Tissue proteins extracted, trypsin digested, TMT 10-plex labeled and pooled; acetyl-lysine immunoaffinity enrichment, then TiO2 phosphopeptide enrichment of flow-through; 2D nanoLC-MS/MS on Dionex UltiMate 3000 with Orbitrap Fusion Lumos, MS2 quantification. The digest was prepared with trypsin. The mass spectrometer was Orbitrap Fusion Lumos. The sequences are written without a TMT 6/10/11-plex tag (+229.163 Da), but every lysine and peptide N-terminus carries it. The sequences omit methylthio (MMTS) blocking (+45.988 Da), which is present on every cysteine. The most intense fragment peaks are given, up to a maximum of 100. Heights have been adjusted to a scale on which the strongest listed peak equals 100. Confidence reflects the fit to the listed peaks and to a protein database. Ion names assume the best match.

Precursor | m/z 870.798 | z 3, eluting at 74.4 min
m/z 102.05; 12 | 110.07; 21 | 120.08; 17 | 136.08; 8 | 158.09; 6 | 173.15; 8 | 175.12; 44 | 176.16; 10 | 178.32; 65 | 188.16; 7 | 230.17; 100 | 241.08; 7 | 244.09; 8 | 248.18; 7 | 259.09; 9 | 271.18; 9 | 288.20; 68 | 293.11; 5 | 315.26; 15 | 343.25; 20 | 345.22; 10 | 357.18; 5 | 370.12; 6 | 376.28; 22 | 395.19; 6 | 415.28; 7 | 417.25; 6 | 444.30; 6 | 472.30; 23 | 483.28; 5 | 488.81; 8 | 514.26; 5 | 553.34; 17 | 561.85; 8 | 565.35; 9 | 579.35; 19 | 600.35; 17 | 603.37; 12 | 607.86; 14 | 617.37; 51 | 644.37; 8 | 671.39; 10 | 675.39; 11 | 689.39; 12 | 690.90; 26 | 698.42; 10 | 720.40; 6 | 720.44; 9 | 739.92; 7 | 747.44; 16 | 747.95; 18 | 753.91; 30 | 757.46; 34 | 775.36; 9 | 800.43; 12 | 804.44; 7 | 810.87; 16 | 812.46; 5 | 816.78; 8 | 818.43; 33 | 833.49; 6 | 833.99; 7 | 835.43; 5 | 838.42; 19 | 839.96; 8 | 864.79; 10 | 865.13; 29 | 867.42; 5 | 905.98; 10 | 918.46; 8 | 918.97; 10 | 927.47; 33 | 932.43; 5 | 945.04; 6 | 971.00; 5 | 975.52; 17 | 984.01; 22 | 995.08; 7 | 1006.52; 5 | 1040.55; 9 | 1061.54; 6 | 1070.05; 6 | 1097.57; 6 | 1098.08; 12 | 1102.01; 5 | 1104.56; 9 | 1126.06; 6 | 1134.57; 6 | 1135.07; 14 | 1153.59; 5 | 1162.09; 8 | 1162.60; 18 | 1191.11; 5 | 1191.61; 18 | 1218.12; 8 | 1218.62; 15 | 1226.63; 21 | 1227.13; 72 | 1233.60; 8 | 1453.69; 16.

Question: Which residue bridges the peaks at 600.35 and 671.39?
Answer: The spacing comes out at 71.04. That corresponds to alanine (A), residue mass 71.04.

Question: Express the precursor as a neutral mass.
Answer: From (m/z − 1.00728) × 3 we get 2609.372 Da.

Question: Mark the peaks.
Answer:
  175.12 y1 +R
  288.20 y2 +I
  417.25 y3 +E
  644.37 y5 +LN
  757.46 y6 +L
  975.52 y7 +W[Dioxidation]
  1104.56 y8 +E
  1233.60 y9 +E
  1453.69 y11 +GY
  905.98 y12++ +K
  1070.05 y15++ +QAE
  1134.57 y16++ +E
  343.25 b1 +L
  472.30 b2 +E
  600.35 b3 +Q
  671.39 b4 +A
  800.43 b5 +E
  579.35 b6++ +K
  607.86 b7++ +G
  689.39 b8++ +Y
  753.91 b9++ +E
  818.43 b10++ +E
  927.47 b11++ +W[Dioxidation]
  984.01 b12++ +L
  1040.55 b13++ +L
  1097.57 b14++ +N
  1162.09 b15++ +E
  158.09 y1-NH3
  271.18 y2-NH3
  514.26 y4-NH3
  1061.54 y15-NH3++
  1126.06 y16-NH3++
  918.46 b11-H2O++
  1153.59 b15-NH3++
  315.26 a1
  444.30 a2
  864.79 p-H2O+++
  865.13 p-NH3+++
  241.08 int. EE-H2O
  244.09 int. NE
  259.09 int. EE
  293.11 int. YE
  357.18 int. LNE
  102.05 imm. E
  136.08 imm. Y
  230.17 cleaved tag
  918.97 b11-H2O++ isotope
  1098.08 b14++ isotope
  1135.07 y16++ isotope
  1162.60 b15++ isotope

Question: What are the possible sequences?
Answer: LEQAEKGYEEW[Dioxidation]LLNEIR - 0.90

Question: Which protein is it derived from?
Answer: Alpha-actinin-1 (Actn1, Q7TPR4), residues 371 to 387; it is shared, with other genes numbering 2.

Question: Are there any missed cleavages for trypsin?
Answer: The peptide has 1, after K6.

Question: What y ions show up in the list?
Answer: y1, y2, y3, y5, y6, y7, y8, y9, y11, y12, y15 and y16.

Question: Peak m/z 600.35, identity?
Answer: Peak m/z 600.35 -> b3: the first 3 residues (LEQ), charge 1+.